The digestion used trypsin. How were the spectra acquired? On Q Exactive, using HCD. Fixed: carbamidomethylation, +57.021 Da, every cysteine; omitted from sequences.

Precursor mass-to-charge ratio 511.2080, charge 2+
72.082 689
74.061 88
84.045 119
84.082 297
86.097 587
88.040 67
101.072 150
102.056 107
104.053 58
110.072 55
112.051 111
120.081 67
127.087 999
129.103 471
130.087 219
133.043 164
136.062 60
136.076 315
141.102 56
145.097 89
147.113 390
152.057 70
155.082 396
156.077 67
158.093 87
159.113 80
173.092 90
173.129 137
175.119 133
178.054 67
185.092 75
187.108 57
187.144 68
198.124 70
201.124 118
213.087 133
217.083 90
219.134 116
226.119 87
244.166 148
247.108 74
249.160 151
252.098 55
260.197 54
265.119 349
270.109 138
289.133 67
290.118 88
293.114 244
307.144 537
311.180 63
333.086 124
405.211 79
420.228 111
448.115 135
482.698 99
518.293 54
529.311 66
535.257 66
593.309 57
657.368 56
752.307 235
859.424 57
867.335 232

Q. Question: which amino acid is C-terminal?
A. Lysine (K)

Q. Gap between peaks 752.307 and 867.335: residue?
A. Spacing 115.028 -> aspartate (D), residue mass 115.027.

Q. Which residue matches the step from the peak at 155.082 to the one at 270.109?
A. With a residue mass of 115.027, aspartate (D) matches the gap of 115.027.

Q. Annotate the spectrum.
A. 127.087 is a2 | 86.097 is imm(L/I) | 307.144 is y2 | 129.103 is y1-H2O | 155.082 is b2 | 147.113 is y1 | 84.082 is imm(K-NH3) | 752.307 is y6 | 867.335 is y7 | 130.087 is y1-NH3 | 133.043 is imm(C(cam)) | 270.109 is b3 | 448.115 is int(DGCD) | 333.086 is int(DGC) | 420.228 is y3 | 482.698 is y8++ | 290.118 is y2-NH3 | 289.133 is y2-H2O | 88.040 is imm(D) | 535.257 is y4 | 252.098 is b3-H2O

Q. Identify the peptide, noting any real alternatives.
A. GPDGCDICK [0.99]

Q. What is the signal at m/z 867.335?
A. Ion y7 is the peak at m/z 867.335: the last 7 residues (DGCDICK), charge 1+.

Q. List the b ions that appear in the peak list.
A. b2 and b3.